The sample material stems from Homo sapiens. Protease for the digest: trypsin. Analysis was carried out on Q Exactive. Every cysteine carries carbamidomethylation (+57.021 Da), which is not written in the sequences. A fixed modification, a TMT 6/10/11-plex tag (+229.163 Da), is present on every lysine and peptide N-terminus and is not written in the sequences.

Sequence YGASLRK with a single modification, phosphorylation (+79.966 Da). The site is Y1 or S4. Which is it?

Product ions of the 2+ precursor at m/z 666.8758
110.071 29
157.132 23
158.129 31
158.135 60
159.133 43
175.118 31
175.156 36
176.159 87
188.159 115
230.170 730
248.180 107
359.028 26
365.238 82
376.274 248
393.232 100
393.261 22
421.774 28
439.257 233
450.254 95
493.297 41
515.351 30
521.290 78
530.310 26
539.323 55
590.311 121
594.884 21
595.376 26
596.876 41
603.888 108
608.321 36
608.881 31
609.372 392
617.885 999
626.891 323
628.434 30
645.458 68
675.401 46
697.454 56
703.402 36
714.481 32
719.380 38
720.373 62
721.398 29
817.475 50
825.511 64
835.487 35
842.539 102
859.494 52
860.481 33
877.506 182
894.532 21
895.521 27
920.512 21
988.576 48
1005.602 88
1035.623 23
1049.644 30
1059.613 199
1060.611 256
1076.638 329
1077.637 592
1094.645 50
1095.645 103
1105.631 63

b1 at 393.232, b2 at 450.254 and b3 at 521.290 can be matched with the modification on S4, but not with it on Y1. Answer: S4 (YGAS(+79.97)LRK).

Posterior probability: 0.99
Fragment assignments: cleaved tag = 230.17, a1 = 365.24, y1 = 376.27, b1 = 393.23, y5-H3PO4++ = 393.26, y6-H3PO4++ = 421.77, b2 = 450.25, a3 = 493.30, y2-NH3 = 515.35, b3 = 521.29, b4-H3PO4 = 590.31, parent-H3PO4++ = 617.89, y3-NH3 = 628.43, y3 = 645.46, b5-H3PO4 = 703.40, y4-H3PO4 = 714.48, y6-H3PO4 = 842.54, b6-H3PO4 = 859.49